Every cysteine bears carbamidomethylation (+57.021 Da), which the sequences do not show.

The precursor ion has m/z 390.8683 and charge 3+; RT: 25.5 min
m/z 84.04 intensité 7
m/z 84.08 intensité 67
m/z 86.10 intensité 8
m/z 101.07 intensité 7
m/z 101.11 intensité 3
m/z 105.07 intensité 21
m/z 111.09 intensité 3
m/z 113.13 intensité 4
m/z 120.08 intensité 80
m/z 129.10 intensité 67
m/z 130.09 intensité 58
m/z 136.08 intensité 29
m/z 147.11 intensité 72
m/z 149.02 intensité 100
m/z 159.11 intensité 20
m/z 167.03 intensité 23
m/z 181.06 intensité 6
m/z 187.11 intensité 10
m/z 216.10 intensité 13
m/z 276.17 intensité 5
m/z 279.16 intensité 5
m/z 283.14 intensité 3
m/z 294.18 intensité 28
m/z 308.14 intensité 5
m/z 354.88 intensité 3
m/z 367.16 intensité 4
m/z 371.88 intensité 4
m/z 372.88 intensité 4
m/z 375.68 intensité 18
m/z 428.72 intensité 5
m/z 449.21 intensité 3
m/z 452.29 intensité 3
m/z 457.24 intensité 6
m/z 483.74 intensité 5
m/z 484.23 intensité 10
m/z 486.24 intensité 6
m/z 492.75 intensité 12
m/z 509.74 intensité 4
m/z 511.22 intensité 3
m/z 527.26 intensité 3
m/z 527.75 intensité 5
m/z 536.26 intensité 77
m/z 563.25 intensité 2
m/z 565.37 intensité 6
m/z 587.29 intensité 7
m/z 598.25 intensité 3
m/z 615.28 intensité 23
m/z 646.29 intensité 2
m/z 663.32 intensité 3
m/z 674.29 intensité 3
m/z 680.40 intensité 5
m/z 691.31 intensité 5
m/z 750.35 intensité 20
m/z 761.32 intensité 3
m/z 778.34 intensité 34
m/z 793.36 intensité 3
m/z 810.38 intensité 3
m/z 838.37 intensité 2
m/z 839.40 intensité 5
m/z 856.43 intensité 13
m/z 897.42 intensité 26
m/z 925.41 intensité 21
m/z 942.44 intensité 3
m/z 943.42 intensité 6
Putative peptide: VSQNREYFK, 0.99
Modified residues: none
Chemical formula: C52H79N15O16
Calculated monoisotopic mass: 1169.5829 Da
Backbone bonds with an ion: 6 of 8
Taxon: Homo sapiens
Stretches of unproven order: N4-E6
Matched peaks: y1 at 147.11 | y2 at 294.18 | y3 at 457.24 | y6 at 856.43 | y6++ at 428.72 | y7++ at 492.75 | y8++ at 536.26 | b2 at 187.11 | y1-H2O at 129.10 | y1-NH3 at 130.09 | y2-H2O at 276.17 | y6-NH3 at 839.40 | y7-H2O++ at 483.74 | y7-NH3++ at 484.23 | y8-H2O++ at 527.26 | y8-NH3++ at 527.75 | a2 at 159.11 | int. SQ at 216.10 | int. REY at 449.21 | int. SQNR at 486.24 | int. NREY at 563.25 | E-H2O immonium at 84.04 | K-NH3 immonium at 84.08 | Q immonium at 101.07 | K immonium at 101.11 | F immonium at 120.08 | Y immonium at 136.08

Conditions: In terms of species, the sample is from Homo sapiens. Conditions of this sample: strain: MDA-MB-231; material: conditioned medium (secretome); method: SILAC, Q Exactive. Proteins were digested with trypsin. Fragment ions were generated by HCD.